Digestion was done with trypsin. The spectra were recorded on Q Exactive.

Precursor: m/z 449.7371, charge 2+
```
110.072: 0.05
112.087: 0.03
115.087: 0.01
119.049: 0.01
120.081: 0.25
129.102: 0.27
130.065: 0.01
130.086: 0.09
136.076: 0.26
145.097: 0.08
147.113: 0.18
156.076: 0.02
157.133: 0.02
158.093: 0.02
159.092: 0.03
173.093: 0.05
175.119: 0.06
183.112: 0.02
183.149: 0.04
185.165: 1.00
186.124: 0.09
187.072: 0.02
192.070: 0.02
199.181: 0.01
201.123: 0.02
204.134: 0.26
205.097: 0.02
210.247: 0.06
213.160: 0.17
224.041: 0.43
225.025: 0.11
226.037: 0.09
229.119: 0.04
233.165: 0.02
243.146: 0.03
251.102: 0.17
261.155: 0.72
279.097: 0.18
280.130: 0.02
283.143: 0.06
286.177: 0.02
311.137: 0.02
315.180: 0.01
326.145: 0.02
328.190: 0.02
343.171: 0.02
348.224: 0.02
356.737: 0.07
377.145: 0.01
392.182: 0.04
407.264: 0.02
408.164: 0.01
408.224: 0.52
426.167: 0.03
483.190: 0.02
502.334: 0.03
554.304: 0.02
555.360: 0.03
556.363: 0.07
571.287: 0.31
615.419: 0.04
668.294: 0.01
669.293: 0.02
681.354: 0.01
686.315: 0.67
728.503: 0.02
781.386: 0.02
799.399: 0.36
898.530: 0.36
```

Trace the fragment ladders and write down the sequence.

The precursor at m/z 449.7371, charge 2+, has a neutral mass of 897.460 Da.

y series, C-terminal residue first, counted from water plus a proton (19.018):
y1 147.113: +128.095 = K
y2 204.134: +57.021 = G
y3 261.155: +57.021 = G
y4 408.224: +147.069 = F
y5 571.287: +163.063 = Y
y6 686.315: +115.028 = D
y7 799.399: +113.084 = L/I
Final y -> MH+: 99.07 = V

b series from the N-terminal end, starting value H+ (1.007):
b2 213.160: +212.153 = possibly L/I + V
b3 328.190: +115.030 = D

VLDYFGGK is the matched peptide, and its calculated mass is 897.460 Da. Caveat: nothing in these steps tells L from I.

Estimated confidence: firm
Explained peaks:
* 120.081 = F immonium
* 129.102 = y1-18
* 130.086 = y1-17
* 136.076 = Y immonium
* 147.113 = y1
* 185.165 = a2
* 186.124 = y2-18
* 201.123 = internal LD-28
* 204.134 = y2
* 205.097 = internal FG
* 213.160 = b2
* 229.119 = internal LD
* 243.146 = y3-18
* 251.102 = internal DY-28
* 261.155 = y3
* 279.097 = internal DY
* 283.143 = internal YF-28
* 311.137 = internal YF
* 328.190 = b3
* 392.182 = internal LDY
* 408.224 = y4
* 426.167 = internal DYF
* 483.190 = internal DYFG
* 571.287 = y5
* 669.293 = y6-17
* 686.315 = y6
* 781.386 = y7-18
* 799.399 = y7